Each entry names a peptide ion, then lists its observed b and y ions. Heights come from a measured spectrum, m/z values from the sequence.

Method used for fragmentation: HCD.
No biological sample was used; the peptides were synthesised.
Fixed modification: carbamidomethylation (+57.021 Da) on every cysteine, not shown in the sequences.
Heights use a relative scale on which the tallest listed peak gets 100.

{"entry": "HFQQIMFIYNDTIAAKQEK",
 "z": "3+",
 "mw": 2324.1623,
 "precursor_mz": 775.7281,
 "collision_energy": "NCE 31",
 "mz": [147.113,271.130,285.135,327.672,393.192,394.237,404.214,413.193,444.761,466.726,502.275,523.268,532.309,541.252,559.296,603.346,640.828,654.336,674.383,697.370,785.376,836.424,888.515,932.445,1003.542,1045.529,1094.559,1117.585,1208.592,1280.648,1393.732],
 "ab": [39,6,42,20,21,8,22,11,8,11,7,9,20,35,12,32,16,74,76,11,100,8,22,67,26,56,6,36,11,38,8],
 "annotation": ["y1","b4++","b2","b5++","b6++","y7++","y3","b3","y8++","b7++","y9++","b8++","y4","b4","y10++","y5","y11++","b5","y6","y12++","b6","y14++","y8","b7","y9","b8","y18++","y10","b9","y11","y12"]}

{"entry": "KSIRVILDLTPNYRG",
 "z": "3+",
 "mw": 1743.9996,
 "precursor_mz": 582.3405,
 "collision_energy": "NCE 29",
 "mz": [303.653,349.240,354.177,395.204,405.782,463.295,485.319,509.247,519.837,570.361,584.388,606.299,697.472,707.347,708.902,765.444,808.960,810.556,820.431,925.583,935.458,1038.667,1048.542,1139.715],
 "ab": [34,5,8,2,5,27,1,6,17,14,2,100,4,20,1,4,18,3,9,15,10,10,2,5],
 "annotation": ["y5++","b6++","y6++","y3","b7++","b8++","b4","y4","b9++","b10++","b5","y5","b6","y6","y12++","y13++","y14++","b7","y7","b8","y8","b9","y9","b10"]}

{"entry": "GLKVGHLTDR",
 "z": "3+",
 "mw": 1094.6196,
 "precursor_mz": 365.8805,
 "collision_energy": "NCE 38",
 "mz": [171.113,175.119,290.146,321.172,349.683,391.194,399.217,504.278,641.337,698.358,797.426],
 "ab": [8,100,9,19,13,43,6,59,9,34,15],
 "annotation": ["b2","y1","y2","y5++","y6++","y3","y7++","y4","y5","y6","y7"]}

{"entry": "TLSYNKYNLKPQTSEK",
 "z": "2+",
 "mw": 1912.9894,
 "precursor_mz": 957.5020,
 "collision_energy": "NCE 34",
 "mz": [147.113,215.139,276.155,302.171,363.187,464.235,465.234,579.277,592.294,668.367,689.346,707.372,725.388,725.888,817.441,850.436,870.436,884.449,930.525,984.479,1044.568,1097.563,1207.632,1225.658,1335.727,1449.770,1450.769],
 "ab": [7,25,5,13,13,21,5,2,6,2,100,3,3,3,17,7,9,3,7,5,13,5,20,4,8,5,5],
 "annotation": ["y1","b2","y2","b3","y3","y4","b4","b5","y5","y11++","y6","b6","y12++","b12++","y7","y14++","b7","b15++","y8","b8","y9","b9","y10","b10","y11","y12","b12"]}

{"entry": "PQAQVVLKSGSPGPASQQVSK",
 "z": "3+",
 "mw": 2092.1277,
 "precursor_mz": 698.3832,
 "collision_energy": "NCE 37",
 "mz": [147.113,226.119,234.145,297.156,333.213,422.730,425.214,461.272,499.767,524.283,589.330,623.351,625.349,676.362,679.357,735.899,736.435,747.400,844.452,901.474,998.527,998.545,1085.559,1095.616,1142.580,1229.612,1357.707,1470.791],
 "ab": [17,100,35,37,10,18,37,9,16,36,6,21,6,21,8,7,12,15,24,29,64,64,9,4,11,19,10,4],
 "annotation": ["y1","b2","y2","b3","y3","y8++","b4","y4","y10++","b5","y5","b6","b13++","y6","y14++","y15++","b7","y7","y8","y9","y10","y20++","y11","b11","y12","y13","y14","y15"]}

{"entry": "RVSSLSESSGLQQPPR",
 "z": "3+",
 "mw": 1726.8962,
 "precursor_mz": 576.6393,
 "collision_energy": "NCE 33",
 "mz": [175.119,185.116,256.177,272.172,313.174,315.682,369.224,369.716,380.203,423.719,430.241,441.743,467.235,495.746,497.283,543.325,552.288,616.318,625.342,630.357,728.873,738.426,759.400,795.447,846.432,882.479,933.464,969.511,990.485,1098.554,1103.569,1231.628,1359.686],
 "ab": [26,10,3,13,5,3,100,3,2,6,13,3,2,1,52,43,2,2,80,27,9,18,49,42,17,33,17,17,51,2,16,6,2],
 "annotation": ["y1","y3++","b2","y2","y5++","b6++","y3","y6++","b7++","b8++","b4","y8++","b9++","b10++","y4","b5","b11++","b12++","y5","b6","b14++","y6","b7","y7","b8","y8","b9","y9","b10","y10","b11","b12","b13"]}

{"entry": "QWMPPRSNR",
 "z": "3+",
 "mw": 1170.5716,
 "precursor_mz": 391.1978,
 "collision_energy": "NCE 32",
 "mz": [175.119,266.651,315.178,363.704,376.194,429.224,522.264,629.348,726.401],
 "ab": [41,2,20,100,8,43,8,3,1],
 "annotation": ["y1","y4++","y5++","y6++","y3","y7++","y8++","y5","y6"]}

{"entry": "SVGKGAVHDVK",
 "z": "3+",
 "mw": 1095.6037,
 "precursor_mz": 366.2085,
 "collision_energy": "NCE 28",
 "mz": [147.113,181.108,187.108,246.181,249.637,299.171,361.208,363.201,368.709,426.222,427.248,455.759,498.267,500.283,505.293,597.336,599.351,668.373,725.394,736.410],
 "ab": [58,1,34,71,9,4,17,8,14,24,10,59,36,9,10,14,9,10,100,6],
 "annotation": ["y1","y3++","b2","y2","y4++","y5++","y3","y7++","b8++","b9++","y8++","y9++","y4","b6","y10++","y5","b7","y6","y7","b8"]}